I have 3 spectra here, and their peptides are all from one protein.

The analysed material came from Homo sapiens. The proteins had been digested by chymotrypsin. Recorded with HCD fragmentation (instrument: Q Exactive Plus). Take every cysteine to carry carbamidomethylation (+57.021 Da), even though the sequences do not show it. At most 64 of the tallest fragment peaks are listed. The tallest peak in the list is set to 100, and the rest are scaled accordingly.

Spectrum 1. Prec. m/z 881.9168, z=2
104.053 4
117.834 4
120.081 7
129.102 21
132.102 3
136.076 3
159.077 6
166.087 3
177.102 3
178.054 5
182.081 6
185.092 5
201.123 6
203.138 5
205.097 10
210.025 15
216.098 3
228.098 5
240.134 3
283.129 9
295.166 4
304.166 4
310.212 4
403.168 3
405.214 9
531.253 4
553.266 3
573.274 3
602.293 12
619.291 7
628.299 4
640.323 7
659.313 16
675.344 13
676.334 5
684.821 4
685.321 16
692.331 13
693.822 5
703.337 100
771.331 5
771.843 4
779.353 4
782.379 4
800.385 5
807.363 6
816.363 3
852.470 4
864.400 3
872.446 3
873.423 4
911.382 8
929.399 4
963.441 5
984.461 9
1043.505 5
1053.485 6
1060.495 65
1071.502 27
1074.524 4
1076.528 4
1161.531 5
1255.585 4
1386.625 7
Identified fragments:
ion	m/z
y1 +L	132.102
y2 +A	203.138
y7	692.331
y8 +S	779.353
y10 +PS	963.441
y11 +P	1060.495
y12 +T	1161.531
b5	531.253
b6 +A	602.293
b7 +T	703.337
b8 +P	800.385
b10 +PS	984.461
b11 +S	1071.502
b13 +PS	1255.585
b13^2	628.299
b14 +M	1386.625
b14^2	693.822
b17^2 +SSA	816.363
b7-H2O	685.321
b8-H2O	782.379
b11-H2O	1053.485
b13-H2O^2	619.291
b14-H2O^2	684.821
b16-H2O^2	771.843
b17-H2O^2	807.363
a7	675.344
a11	1043.505
int. SA	159.077
int. PS	185.092
immonium M	104.053
Potential peptides:
1) SRDATATPPSSPSMSSAL - confident, 99%

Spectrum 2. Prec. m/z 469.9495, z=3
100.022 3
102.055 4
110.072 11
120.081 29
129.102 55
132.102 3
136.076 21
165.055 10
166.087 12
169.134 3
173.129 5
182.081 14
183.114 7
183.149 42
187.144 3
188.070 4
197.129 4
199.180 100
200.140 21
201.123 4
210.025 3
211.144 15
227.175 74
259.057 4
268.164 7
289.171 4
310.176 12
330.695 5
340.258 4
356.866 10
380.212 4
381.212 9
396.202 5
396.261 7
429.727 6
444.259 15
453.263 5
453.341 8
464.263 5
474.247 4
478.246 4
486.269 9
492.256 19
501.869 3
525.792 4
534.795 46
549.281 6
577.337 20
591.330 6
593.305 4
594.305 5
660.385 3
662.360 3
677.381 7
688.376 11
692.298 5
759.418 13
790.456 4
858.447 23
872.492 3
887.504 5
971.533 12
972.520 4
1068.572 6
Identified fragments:
ion	m/z
y1 +Y	182.081
y2 +K	310.176
y3 +A	381.212
y5 +PV	577.337
y5^2	289.171
y8 +GSH	858.447
y8^2	429.727
y9 +L	971.533
y9^2	486.269
y10^2 +P	534.795
y10^3	356.866
b2 +LI	227.175
b3 +I	340.258
y10-H2O^2	525.792
a2	199.180
int. PV-CO	169.134
int. IP-CO	183.149
int. PV	197.129
int. AK	200.140
int. IP	211.144
int. PLG	268.164
int. PVAK	396.261
int. PLGSH	492.256
immonium H	110.072
immonium Y	136.076
Potential peptides:
1) LIIPLGSHPVAKY - confident, 99%

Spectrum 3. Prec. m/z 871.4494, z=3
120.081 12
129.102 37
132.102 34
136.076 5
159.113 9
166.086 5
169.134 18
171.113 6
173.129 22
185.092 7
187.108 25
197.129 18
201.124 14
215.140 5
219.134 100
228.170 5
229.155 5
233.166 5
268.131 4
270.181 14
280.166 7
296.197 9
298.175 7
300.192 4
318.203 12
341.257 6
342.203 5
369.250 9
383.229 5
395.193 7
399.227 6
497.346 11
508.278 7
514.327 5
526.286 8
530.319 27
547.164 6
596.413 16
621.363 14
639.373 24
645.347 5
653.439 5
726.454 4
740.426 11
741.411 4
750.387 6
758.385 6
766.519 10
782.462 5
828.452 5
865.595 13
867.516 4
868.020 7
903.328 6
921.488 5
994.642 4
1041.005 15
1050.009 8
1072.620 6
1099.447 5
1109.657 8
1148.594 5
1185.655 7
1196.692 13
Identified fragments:
ion	m/z
y1 +L	132.102
y2 +S	219.134
y3 +V	318.203
y5 +PV	514.327
b2 +IG	171.113
b3 +V	270.181
b4 +V	369.250
b5 +K	497.346
b6 +V	596.413
b7 +G	653.439
b8 +L	766.519
b9 +V	865.595
b10 +E	994.642
b11 +D	1109.657
b12 +S	1196.692
b15^2 +PST	741.411
b22^2	1050.009
y2-H2O	201.124
y3-H2O	300.192
b22-H2O^2	1041.005
a4	341.257
int. VS-CO	159.113
int. PV-CO	169.134
int. SP	185.092
int. VS	187.108
int. PV	197.129
int. VK	228.170
int. PVV	296.197
int. LVE	342.203
int. SPVV	383.229
int. GLVE	399.227
Potential peptides:
1) IGVVKVGLVEDSPSTAGDGDDSPVVSL - confident, 99%

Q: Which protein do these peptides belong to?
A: Phosphofurin acidic cluster sorting protein 1 (PACS1, Q6VY07).

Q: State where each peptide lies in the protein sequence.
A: LIIPLGSHPVAKY (660-672), IGVVKVGLVEDSPSTAGDGDDSPVVSL (749-775), SRDATATPPSSPSMSSAL (789-806).

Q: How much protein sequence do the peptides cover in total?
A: 6%, that is 58 of 963 residues.